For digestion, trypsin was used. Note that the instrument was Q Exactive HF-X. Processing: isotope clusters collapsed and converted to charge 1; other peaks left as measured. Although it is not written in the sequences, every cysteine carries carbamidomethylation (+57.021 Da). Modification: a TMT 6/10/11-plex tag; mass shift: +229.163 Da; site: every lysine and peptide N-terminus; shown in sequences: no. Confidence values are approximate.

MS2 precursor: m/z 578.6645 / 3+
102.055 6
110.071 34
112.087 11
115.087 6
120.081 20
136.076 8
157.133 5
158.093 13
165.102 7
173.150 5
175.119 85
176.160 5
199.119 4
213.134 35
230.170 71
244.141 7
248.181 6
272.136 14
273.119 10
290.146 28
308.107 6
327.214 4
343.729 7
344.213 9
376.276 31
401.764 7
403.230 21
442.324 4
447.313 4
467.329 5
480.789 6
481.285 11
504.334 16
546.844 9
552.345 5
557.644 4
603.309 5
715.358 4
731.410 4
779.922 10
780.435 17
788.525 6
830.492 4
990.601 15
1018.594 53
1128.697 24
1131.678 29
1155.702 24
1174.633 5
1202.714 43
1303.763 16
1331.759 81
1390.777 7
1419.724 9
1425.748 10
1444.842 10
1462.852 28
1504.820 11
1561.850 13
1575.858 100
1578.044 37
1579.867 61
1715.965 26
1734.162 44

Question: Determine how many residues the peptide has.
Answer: 11 residues.

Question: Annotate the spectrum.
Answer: immonium E 102.055, immonium R-NH3 112.087, y1-NH3 158.093, y1 175.119, intact tag 230.170, y2-H2O 272.136, y2-NH3 273.119, y2 290.146, b1 344.213, b3++ 401.764, y3 403.230, y5 603.309, b10++ 780.435, a5 990.601, b5 1018.594, b6 1131.678, b7 1202.714, a8 1303.763, b8 1331.759, y10 1390.777, b9 1444.842

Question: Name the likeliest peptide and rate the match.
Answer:
1. NTKSEIAELN(deam)R (99%)